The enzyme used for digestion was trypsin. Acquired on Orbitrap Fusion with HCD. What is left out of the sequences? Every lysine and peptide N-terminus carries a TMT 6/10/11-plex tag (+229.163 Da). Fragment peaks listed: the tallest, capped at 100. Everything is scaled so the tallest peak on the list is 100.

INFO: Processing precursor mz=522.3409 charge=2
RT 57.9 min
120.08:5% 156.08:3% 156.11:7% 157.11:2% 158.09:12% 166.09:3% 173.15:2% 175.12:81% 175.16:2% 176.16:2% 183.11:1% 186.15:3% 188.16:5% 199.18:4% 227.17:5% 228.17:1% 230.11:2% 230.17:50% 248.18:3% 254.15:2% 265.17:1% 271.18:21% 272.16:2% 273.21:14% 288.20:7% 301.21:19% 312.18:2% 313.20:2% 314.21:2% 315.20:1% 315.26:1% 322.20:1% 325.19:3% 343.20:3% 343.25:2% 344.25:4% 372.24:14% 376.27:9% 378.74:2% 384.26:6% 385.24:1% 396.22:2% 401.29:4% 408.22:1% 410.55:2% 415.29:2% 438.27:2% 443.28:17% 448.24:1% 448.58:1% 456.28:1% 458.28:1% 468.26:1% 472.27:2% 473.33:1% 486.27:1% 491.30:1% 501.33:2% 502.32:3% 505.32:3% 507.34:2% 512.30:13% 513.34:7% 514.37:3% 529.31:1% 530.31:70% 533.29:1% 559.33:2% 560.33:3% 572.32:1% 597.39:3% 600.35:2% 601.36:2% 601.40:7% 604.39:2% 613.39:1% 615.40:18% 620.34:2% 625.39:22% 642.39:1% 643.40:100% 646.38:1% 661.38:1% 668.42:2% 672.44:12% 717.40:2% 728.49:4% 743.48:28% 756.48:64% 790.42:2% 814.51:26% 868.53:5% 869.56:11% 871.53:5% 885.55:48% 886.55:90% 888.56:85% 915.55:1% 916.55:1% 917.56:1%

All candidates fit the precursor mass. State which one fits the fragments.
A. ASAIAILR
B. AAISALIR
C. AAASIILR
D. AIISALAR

C: AAASIILR. How many b and y ions does each candidate match? 9 for A, 10 for B, 14 for C and 5 for D.

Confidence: confident
Assignments: y1-H2O 157.11, y1-NH3 158.09, y1 175.12, II-CO internal 199.18, II internal 227.17, AAS internal 230.11, tag ion 230.17, ASI-H2O internal 254.15, y2-NH3 271.18, ASI internal 272.16, a1 273.21, y2 288.20, b1 301.21, SII internal 314.21, AASI internal 343.20, a2 344.25, b2 372.24, y3-NH3 384.26, ASII internal 385.24, y3 401.29, a3 415.29, b3 443.28, a4 502.32, b4-H2O 512.30, prec-H2O²⁺ 513.34, y4 514.37, b4 530.31, y5 601.40, a5 615.40, b5-H2O 625.39, b5 643.40, y6 672.44, a6 728.49, y7 743.48, b6 756.48, b7 869.56